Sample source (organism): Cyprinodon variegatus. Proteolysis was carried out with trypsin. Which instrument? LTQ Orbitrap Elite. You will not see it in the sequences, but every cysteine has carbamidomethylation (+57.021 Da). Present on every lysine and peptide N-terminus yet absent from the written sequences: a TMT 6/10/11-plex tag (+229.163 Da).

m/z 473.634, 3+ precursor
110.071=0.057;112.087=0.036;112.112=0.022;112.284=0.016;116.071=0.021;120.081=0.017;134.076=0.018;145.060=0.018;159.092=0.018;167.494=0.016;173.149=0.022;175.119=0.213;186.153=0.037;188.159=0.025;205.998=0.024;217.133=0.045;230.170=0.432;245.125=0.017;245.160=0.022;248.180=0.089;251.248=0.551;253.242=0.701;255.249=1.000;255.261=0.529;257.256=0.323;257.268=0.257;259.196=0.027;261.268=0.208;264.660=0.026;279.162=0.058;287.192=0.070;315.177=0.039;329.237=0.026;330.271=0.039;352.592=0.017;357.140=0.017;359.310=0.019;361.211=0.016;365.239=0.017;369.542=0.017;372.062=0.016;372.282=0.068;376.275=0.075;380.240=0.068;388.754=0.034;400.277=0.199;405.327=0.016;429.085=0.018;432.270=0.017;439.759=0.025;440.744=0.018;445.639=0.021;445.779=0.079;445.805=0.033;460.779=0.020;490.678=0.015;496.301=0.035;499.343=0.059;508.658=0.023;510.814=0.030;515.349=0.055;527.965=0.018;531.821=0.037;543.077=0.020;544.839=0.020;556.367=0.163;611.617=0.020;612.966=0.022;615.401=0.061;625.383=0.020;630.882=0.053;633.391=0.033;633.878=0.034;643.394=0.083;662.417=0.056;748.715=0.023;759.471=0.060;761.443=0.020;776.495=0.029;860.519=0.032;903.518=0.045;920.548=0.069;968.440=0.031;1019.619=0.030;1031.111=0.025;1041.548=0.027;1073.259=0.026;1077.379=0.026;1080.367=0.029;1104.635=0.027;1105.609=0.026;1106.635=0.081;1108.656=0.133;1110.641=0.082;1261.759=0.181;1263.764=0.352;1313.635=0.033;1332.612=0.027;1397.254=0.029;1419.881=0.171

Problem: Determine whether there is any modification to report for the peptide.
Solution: No modification to report.

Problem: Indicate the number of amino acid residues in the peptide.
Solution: Residues: 9.

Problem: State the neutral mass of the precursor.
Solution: The calculation (m/z − 1.00728) × 3 returns 1417.880 Da.

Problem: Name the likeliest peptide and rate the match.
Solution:
- GIVGSPFKR (confidence 0.99)

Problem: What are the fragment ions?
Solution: imm(R-NH3) 112.087; imm(F) 120.081; y1 175.119; tag ion 230.170; a1 259.196; b1 287.192; a2 372.282; y4-NH3^2+ 380.240; y4^2+ 388.754; b2 400.277; y5^2+ 432.270; y6^2+ 460.779; b3 499.343; y2-NH3 515.349; b4 556.367; a5 615.401; b5-H2O 625.383; b5 643.394; y3-NH3 662.417; y4-NH3 759.471; y4 776.495; y6-NH3 903.518; y6 920.548; y7 1019.619

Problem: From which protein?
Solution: Glycine cleavage system P protein (A0A3Q2D4F9), residues 555 to 563; the same sequence is also encoded elsewhere (other genes: 2).

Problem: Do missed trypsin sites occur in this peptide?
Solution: Count: 1. Location: after K8.

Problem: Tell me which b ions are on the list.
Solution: b1, b2, b3, b4 and b5.